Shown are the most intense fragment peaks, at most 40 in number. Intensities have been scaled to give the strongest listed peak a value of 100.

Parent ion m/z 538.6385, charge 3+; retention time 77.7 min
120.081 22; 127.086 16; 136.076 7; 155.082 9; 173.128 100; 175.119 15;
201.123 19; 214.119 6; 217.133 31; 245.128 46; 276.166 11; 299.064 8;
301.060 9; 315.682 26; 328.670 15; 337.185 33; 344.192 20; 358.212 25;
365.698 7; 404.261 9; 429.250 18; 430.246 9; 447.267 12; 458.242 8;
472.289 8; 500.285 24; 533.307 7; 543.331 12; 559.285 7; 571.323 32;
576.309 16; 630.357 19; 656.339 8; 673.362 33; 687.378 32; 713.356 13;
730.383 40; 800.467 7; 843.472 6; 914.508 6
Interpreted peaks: 175.119 y1; 276.166 y2; 447.267 y3; 576.309 y4; 673.362 y5; 337.185 y5²⁺; 730.383 y6; 365.698 y6²⁺; 843.472 y7; 914.508 y8; 201.123 b2; 559.285 y4-NH3; 656.339 y5-NH3; 328.670 y5-NH3²⁺; 713.356 y6-NH3; 173.128 a2; 127.086 int. GP-CO; 155.082 int. GP; 214.119 int. AAA; 217.133 int. PF-CO; 245.128 int. PF; 358.212 int. LPF; 429.250 int. PFIA; 500.285 int. PFIAA; 571.323 int. PFIAAA; 120.081 imm F
Proposed peptides: {"SLPFIAAALGPEK[+43.0058]TR": "90%"}
Molecular formula: C73H120N20O21; Error: -0.0 ppm; Explained intensity: 76%; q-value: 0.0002; Protein match: Phosphatase 2A regulatory subunit A beta isoform (PTSG_00513, F2TWP1); Position in protein: 37-51; Protein's organism: Salpingoeca rosetta; Stretches of unproven order: S1-L2, P3-A7

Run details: Protein cleavage by trypsin.